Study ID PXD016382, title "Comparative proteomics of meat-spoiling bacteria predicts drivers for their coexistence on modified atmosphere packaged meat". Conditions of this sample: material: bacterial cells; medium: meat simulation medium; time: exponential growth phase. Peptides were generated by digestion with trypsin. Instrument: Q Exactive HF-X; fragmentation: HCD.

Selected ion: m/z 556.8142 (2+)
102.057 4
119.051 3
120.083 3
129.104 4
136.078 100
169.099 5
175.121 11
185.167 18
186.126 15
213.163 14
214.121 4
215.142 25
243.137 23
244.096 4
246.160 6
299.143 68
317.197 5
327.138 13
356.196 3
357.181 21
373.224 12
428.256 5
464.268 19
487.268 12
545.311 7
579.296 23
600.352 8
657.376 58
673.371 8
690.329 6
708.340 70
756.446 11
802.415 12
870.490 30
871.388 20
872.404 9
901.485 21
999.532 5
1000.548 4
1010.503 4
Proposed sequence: LENVGLNPTR 0.99
Modified residues: none
Monoisotopic mass: 1111.5986 Da
Explained intensity: 32%
Bonds covered: 8 of 9
Protein: 3-phosphoshikimate 1-carboxyvinyltransferase (aroA, A0AAW8R6I9)
Location: 253-262
Precursor neutral mass: 1111.614 Da
Residues whose order the peaks leave open: P8-T9
Fragment annotation: 175.121: y1 | 373.224: y3 | 487.268: y4 | 600.352: y5 | 657.376: y6 | 756.446: y7 | 870.490: y8 | 999.532: y9 | 243.137: b2 | 357.181: b3 | 356.196: y3-NH3 | 215.142: a2 | 102.057: imm E
Further peaks fit a co-eluting peptide: IVVEQGIEAR, 2+, precursor 557.33. Ions: 213.163: b2 | 246.160: y2 | 545.311: y5 | 673.371: y6 | 802.415: y7 | 901.485: y8 | 1000.548: y9